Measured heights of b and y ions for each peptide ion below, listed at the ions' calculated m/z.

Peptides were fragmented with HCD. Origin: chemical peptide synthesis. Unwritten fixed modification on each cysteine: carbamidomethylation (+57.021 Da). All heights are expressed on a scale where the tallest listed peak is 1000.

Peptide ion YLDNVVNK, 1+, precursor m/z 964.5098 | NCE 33
147.113, 90 [y1]
261.156, 640 [y2]
277.155, 450 [b2]
360.224, 760 [y3]
392.182, 400 [b3]
459.293, 190 [y4]
506.225, 760 [b4]
573.336, 270 [y5]
605.293, 1000 [b5]
688.362, 190 [y6]
704.361, 180 [b6]

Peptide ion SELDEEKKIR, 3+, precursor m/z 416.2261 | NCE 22
217.082, 190 [b2]
272.700, 20 [y4^2]
337.221, 10 [y5^2]
401.743, 30 [y6^2]
459.256, 130 [y7^2]
515.798, 1000 [y8^2]
580.320, 110 [y9^2]

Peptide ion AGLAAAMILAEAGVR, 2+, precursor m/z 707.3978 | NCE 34
175.119, 330 [y1]
242.150, 550 [b3]
313.187, 350 [b4]
331.209, 100 [y3]
384.224, 260 [b5]
402.246, 290 [y4]
455.261, 190 [b6]
531.289, 230 [y5]
586.302, 190 [b7]
602.326, 600 [y6]
699.386, 120 [b8]
715.410, 840 [y7]
828.494, 750 [y8]
959.534, 910 [y9]
1030.571, 1000 [y10]
1101.609, 730 [y11]
1172.646, 270 [y12]